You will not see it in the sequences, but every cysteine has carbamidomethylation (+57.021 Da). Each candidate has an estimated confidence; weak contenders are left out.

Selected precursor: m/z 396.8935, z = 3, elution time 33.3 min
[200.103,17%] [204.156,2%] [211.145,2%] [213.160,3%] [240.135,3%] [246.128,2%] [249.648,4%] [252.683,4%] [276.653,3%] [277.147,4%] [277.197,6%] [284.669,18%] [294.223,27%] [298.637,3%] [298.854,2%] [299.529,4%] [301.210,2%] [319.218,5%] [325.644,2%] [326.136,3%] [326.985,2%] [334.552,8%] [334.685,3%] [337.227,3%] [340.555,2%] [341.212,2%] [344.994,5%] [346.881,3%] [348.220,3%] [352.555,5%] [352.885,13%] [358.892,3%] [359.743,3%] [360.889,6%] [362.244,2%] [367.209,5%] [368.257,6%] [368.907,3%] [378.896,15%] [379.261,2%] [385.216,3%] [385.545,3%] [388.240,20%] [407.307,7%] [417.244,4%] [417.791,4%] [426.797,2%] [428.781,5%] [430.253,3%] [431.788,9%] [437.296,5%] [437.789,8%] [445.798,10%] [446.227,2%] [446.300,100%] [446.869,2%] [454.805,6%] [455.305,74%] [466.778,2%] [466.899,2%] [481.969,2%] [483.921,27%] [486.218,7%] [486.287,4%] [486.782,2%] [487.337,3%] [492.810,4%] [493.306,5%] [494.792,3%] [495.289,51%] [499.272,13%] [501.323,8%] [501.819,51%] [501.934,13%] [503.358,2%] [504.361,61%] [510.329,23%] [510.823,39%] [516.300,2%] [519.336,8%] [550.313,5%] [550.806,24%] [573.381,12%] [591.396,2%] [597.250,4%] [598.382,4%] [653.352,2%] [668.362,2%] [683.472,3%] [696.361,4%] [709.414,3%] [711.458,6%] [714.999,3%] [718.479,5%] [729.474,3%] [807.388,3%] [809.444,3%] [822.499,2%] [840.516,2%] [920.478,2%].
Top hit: AQGVR[Label:13C(6)]S[Phospho]PLLR[Label:13C(6)] - high, 99%
Formula: C35[13C]12H86N17O16P
Theoretical neutral mass: 1187.6579 Da
Error: +0.7 ppm
Share of listed intensity explained: 42%
Backbone bonds with an ion: 6 of 9
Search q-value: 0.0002
From protein: TBC1 domain family member 4 (TBC1D4, O60343)
Location: 661-670
Protein's organism: Homo sapiens
Measured neutral mass: 1187.659 Da
Residues whose order the peaks leave open: A1-Q2, R5-S6, L9-R10
Fragment ions: b2 200.103 | y3 2+ 204.156 | internal PL 211.145 | y4 2+ 252.683 | y2-NH3 277.197 | y2 294.223 | internal GVR[Label:13C(6)] 319.218 | y6-H3PO4 2+ 368.257 | y3 407.307 | y6 2+ 417.244 | y7-H3PO4 2+ 417.791 | y8-H3PO4 2+ 446.300 | y7 2+ 466.778 | internal GVR[Label:13C(6)]S[Phospho] 486.218 | y8-H2O 2+ 486.287 | y4-NH3 487.337 | y8 2+ 495.289 | y4 504.361 | y9-H3PO4 2+ 510.329 | y9-H2O 2+ 550.313 | y9-NH3 2+ 550.806 | y5-H3PO4 573.381 | y5-H2O 653.352

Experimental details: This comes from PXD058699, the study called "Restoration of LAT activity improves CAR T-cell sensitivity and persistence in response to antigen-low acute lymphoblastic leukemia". The sample under study is from Homo sapiens. The sample: strain: Jurkat (CD22BBz CAR clone) co-incubated with NALM6; material: cells; time: 15 min co-incubation; extract: phosphopeptides (TiO2 and Fe-NTA enrichment); fraction: high pH fraction 6. The proteins had been digested by trypsin. Fragment spectra were generated by HCD and measured on Q Exactive HF-X.